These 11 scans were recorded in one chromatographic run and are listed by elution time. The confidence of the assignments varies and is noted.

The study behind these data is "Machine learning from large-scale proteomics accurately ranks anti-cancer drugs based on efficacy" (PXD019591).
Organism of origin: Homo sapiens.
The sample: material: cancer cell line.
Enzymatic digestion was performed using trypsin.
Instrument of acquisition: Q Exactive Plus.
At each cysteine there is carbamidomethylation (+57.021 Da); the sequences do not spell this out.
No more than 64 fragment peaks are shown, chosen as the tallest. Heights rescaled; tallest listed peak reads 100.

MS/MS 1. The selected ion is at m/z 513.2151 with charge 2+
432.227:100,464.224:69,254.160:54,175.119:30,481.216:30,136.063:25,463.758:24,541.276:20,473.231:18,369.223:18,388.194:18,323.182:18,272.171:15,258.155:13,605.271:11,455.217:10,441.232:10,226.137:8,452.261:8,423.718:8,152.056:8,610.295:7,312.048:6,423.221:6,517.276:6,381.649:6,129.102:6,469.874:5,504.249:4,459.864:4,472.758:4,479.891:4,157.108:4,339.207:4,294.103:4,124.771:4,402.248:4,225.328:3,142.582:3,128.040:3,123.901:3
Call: RPS(ph)PGEM(ox)R
Certainty: high
Organism: Homo sapiens
Peak labels:
464.22 → precursor-H3PO4++
254.16 → b2
175.12 → y1
481.22 → precursor-CH4SO++
541.28 → y5-CH4SO
323.18 → b3-H3PO4
258.16 → y2-CH4SO
605.27 → y5
157.11 → y1-H2O

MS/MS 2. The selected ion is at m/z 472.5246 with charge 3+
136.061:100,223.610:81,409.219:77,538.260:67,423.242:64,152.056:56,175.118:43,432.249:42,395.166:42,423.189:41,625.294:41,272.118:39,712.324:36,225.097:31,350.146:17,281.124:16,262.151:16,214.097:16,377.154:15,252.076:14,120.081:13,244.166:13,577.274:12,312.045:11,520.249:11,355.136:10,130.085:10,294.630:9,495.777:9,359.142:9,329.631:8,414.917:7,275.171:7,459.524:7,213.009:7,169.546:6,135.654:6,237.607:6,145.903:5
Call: HSST(ph)PNSSEFSR
Certainty: low
Alternative assignments: HSS(ph)TPNSSEFSR (very low)
Organism: Homo sapiens
Peak labels for the first candidate:
409.22 → y3
538.26 → y4
175.12 → y1
395.17 → b4-H3PO4
625.29 → y5
712.32 → y6
225.10 → b2
262.15 → y2
120.08 → F immonium
520.25 → y4-H2O

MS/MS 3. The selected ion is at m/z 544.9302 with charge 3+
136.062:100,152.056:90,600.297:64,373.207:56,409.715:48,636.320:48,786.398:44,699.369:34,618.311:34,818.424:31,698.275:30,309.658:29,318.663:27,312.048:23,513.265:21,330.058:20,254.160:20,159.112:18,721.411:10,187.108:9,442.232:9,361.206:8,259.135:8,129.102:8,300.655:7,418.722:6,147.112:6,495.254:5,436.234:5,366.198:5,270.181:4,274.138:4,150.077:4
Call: RPHGSTLSVSAS(ph)PEK
Certainty: very high
Organism: Homo sapiens
Peak labels:
600.30 → y6-H3PO4
373.21 → y3
409.72 → b8-H2O++
636.32 → b6
786.40 → y8-H3PO4
699.37 → y7-H3PO4
618.31 → b6-H2O
818.42 → b8-H2O
698.28 → y6
309.66 → b6-H2O++
318.66 → b6++
513.27 → y5-H3PO4
254.16 → b2
187.11 → y3++
442.23 → y4-H3PO4
259.14 → b5-H2O++
129.10 → y1-H2O
300.66 → y6-H3PO4++
418.72 → b8++
147.11 → y1
366.20 → b7-H2O++
274.14 → internal SVS

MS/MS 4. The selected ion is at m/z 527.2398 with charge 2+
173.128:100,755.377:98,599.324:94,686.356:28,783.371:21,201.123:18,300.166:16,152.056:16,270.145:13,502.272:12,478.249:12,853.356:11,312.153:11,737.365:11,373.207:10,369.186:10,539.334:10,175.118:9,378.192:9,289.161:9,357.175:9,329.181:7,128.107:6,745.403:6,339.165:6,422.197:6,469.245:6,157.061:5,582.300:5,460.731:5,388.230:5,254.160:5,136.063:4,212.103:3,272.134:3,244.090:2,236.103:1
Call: SIS(ph)SPNVNR
Certainty: very high
Organism: Homo sapiens
Peak labels:
173.13 → a2
755.38 → y7-H3PO4
599.32 → y5
686.36 → y6
201.12 → b2
300.17 → y5++
270.15 → b3-H3PO4
502.27 → y4
478.25 → precursor-H3PO4++
853.36 → y7
175.12 → y1
378.19 → y7-H3PO4++
289.16 → y2
357.18 → b4-H3PO4
582.30 → y5-NH3
388.23 → y3
212.10 → internal PN
272.13 → y2-NH3

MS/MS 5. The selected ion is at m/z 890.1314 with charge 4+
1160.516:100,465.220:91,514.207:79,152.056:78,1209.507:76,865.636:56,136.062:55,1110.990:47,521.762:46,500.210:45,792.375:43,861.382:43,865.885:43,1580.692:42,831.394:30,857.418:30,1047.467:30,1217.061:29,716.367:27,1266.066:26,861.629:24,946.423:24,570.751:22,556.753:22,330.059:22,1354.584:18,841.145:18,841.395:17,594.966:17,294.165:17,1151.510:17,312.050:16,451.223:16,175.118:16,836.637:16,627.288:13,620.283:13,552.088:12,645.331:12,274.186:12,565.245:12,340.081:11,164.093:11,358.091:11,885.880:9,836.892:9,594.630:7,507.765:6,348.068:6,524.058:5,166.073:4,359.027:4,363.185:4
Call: RHS(ph)SDINHLVTQGRES(ph)PEGSYTDDANQEVR
Certainty: low
Alternative assignments: RHSS(ph)DINHLVTQGRES(ph)PEGSYTDDANQEVR (low)
Organism: Homo sapiens
Peak labels for the first candidate:
1160.52 → y21-H3PO4++
465.22 → b8-H3PO4++
514.21 → b8++
1209.51 → y21++
865.64 → precursor-H3PO4++++
1110.99 → y20-H3PO4++
521.76 → b9-H3PO4++
792.38 → b7-H3PO4
865.89 → precursor-H3PO4++++ 13C
1580.69 → y14
831.39 → y7
1047.47 → y9
1217.06 → y22-H3PO4++
716.37 → y6
1266.07 → y22++
946.42 → y8
570.75 → b9++
1354.58 → y12
841.40 → b14++
294.17 → b2
175.12 → y1
620.28 → b10++
645.33 → y5
274.19 → y2
565.25 → b5-H3PO4
885.88 → precursor-NH3++++
363.19 → b3-H3PO4

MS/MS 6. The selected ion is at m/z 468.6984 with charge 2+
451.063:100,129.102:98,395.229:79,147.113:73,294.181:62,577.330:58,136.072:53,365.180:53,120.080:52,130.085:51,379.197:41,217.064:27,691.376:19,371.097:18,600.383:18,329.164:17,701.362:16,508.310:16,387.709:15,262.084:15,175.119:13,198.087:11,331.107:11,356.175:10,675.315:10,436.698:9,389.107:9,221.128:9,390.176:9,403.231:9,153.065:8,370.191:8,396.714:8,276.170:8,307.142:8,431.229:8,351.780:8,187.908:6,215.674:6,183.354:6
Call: M(ox)NS(ph)LTFK
Certainty: very high
Organism: Homo sapiens
Peak labels:
129.10 → y1-H2O
395.23 → y3
147.11 → y1
294.18 → y2
577.33 → y5-H3PO4
120.08 → F immonium
130.09 → y1-NH3
691.38 → y6-H3PO4
508.31 → y4
262.08 → b2
198.09 → b2-CH4SO
331.11 → b3-H3PO4
675.32 → y5
436.70 → precursor-CH4SO++
276.17 → y2-H2O

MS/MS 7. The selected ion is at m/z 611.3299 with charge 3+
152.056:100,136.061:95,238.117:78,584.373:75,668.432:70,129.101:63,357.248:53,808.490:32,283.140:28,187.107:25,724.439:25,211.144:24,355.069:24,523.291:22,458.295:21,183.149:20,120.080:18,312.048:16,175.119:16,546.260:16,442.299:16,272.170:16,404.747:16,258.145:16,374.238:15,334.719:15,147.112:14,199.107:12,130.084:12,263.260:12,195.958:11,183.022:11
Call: KISLPGQMAGT(ph)PITPLK
Certainty: high
Organism: Homo sapiens
Peak labels:
668.43 → y6
129.10 → y1-H2O
357.25 → y3
808.49 → y8-H3PO4
283.14 → internal PGQ
724.44 → b7
458.30 → y4
546.26 → y10-NH3++
442.30 → b4
404.75 → y8-H3PO4++
334.72 → y6++
147.11 → y1
130.08 → y1-NH3

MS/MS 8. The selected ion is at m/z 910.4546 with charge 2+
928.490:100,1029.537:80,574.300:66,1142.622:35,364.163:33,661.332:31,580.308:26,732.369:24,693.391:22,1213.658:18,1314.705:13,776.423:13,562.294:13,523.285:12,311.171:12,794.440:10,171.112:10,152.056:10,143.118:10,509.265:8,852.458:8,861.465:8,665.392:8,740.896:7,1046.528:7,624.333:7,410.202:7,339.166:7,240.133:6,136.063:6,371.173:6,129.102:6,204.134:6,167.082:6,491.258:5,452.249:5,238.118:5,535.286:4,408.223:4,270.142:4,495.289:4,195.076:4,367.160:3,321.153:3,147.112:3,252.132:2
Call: GLAS(ph)PTAITPVASPICGK
Certainty: very high
Organism: Homo sapiens
Peak labels:
928.49 → y9
1029.54 → y10
574.30 → y5
1142.62 → y11
364.16 → y3
661.33 → y6
580.31 → b7-H3PO4
732.37 → y7
693.39 → b8-H3PO4
1213.66 → y12
1314.71 → y13
311.17 → b4-H3PO4
794.44 → b9-H3PO4
171.11 → b2
143.12 → a2
509.27 → b6-H3PO4
861.47 → precursor-H3PO4++
740.90 → y15-H3PO4++
371.17 → internal PIC
129.10 → y1-H2O
204.13 → y2
452.25 → internal PVASP
408.22 → b5-H3PO4
270.14 → internal PTA
147.11 → y1
252.13 → internal PTA-H2O

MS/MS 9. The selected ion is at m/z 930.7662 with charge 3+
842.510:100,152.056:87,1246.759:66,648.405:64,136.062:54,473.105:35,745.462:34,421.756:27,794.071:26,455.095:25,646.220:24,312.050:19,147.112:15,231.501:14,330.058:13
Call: ESEVCPVPTNS(ph)PS(ph)PPPLPPPPPLPK
Certainty: very low
Alternative assignments: ES(ph)EVCPVPTNSPS(ph)PPPLPPPPPLPK (very low); ES(ph)EVCPVPTNS(ph)PSPPPLPPPPPLPK (very low)
Peak labels for the first candidate:
842.51 → y8
1246.76 → y12
648.41 → y6
745.46 → y7
421.76 → y8++
147.11 → y1

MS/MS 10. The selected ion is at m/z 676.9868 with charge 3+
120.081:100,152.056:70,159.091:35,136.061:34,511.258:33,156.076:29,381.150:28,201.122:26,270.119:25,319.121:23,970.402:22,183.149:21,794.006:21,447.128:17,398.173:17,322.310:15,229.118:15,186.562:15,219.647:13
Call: EVFSQPICWEELLQNH
Certainty: high
Organism: Homo sapiens
Peak labels:
120.08 → F immonium
159.09 → W immonium
511.26 → y4
156.08 → y1
381.15 → y3-NH3
201.12 → a2
270.12 → y2
398.17 → y3
229.12 → b2

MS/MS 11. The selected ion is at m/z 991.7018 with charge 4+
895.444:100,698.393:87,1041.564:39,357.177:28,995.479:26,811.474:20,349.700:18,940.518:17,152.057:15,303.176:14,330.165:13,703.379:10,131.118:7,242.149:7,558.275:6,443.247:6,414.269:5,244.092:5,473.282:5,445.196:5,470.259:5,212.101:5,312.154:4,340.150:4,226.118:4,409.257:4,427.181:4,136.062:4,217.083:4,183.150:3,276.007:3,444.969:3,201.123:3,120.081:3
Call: LQDIS(ph)ELLATGAGLS(ph)ESEAEPDGDHNITELPQAVAGR
Certainty: very low
Alternative assignments: LQDISELLATGAGLS(ph)ES(ph)EAEPDGDHNITELPQAVAGR (very low); LQDISELLAT(ph)GAGLS(ph)ESEAEPDGDHNITELPQAVAGR (very low); LQDIS(ph)ELLATGAGLSES(ph)EAEPDGDHNITELPQAVAGR (very low)
Peak labels for the first candidate:
895.44 → y17++
698.39 → y7
1041.56 → y10
357.18 → b3
995.48 → y19++
811.47 → y8
349.70 → y7++
940.52 → y9
303.18 → y3
703.38 → y13++
242.15 → b2
244.09 → internal QD
473.28 → y5
470.26 → b4
340.15 → b3-NH3
226.12 → internal PQ
427.18 → internal EAEP
217.08 → internal ES